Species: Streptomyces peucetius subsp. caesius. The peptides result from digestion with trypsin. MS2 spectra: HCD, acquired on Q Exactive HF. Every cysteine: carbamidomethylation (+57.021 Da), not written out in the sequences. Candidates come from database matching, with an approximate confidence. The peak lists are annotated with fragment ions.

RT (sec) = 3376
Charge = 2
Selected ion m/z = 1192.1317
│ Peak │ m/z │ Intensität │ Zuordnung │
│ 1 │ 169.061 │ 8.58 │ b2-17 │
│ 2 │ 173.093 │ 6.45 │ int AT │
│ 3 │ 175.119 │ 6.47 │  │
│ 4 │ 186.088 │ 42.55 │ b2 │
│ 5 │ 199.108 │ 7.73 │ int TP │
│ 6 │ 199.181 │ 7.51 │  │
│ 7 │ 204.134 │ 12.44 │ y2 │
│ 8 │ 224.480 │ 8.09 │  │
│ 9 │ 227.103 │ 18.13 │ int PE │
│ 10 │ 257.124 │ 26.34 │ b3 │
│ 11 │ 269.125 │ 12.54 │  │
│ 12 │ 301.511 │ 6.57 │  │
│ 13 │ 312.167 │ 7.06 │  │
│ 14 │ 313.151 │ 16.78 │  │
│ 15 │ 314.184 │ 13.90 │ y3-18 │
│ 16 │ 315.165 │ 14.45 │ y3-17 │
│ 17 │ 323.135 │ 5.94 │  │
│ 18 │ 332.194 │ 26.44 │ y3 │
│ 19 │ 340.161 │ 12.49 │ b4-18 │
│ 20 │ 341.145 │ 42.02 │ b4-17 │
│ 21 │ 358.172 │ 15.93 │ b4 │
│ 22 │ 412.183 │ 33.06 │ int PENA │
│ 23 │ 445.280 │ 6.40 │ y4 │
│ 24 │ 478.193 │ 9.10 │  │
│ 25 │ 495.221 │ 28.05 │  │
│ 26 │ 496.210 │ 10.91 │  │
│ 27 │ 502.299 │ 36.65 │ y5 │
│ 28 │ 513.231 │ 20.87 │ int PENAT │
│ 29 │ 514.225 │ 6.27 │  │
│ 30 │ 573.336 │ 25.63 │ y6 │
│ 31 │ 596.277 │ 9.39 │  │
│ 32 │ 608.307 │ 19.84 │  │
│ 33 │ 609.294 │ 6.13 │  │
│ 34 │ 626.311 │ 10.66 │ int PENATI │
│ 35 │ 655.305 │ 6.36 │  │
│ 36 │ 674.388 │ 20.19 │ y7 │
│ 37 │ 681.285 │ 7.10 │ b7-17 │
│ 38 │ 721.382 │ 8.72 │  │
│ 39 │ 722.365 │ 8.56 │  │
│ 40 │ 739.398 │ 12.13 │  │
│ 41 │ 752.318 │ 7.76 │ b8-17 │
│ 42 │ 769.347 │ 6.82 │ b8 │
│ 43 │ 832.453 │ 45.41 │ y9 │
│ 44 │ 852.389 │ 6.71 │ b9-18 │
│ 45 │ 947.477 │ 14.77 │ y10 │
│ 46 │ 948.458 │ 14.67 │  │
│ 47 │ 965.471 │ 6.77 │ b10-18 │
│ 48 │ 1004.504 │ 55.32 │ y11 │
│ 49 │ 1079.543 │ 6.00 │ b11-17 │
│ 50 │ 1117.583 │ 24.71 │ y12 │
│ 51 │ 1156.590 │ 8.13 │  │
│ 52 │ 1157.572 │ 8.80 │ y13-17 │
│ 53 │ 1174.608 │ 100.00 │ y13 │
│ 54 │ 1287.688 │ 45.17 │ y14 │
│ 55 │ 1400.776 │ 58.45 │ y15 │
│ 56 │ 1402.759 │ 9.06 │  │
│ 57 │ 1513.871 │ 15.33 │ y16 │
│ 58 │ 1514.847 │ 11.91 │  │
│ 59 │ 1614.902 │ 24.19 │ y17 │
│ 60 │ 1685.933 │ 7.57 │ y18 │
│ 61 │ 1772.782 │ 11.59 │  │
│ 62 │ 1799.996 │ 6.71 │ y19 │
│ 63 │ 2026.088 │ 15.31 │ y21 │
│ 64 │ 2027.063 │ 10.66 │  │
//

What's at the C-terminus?
K, lysine.

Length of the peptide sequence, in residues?
Peptide length = 25 residues.

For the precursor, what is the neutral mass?
Mass (neutral) 2382.249 Da, computed as (m/z − 1.00728) × 2.

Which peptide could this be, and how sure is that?
ANATPENATILLGLGDGTTAGIQGK - high, 99%

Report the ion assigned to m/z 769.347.
Ion b8 is the peak at m/z 769.347: the first 8 residues (ANATPENA), charge 1+.

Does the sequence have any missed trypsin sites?
Count: 0.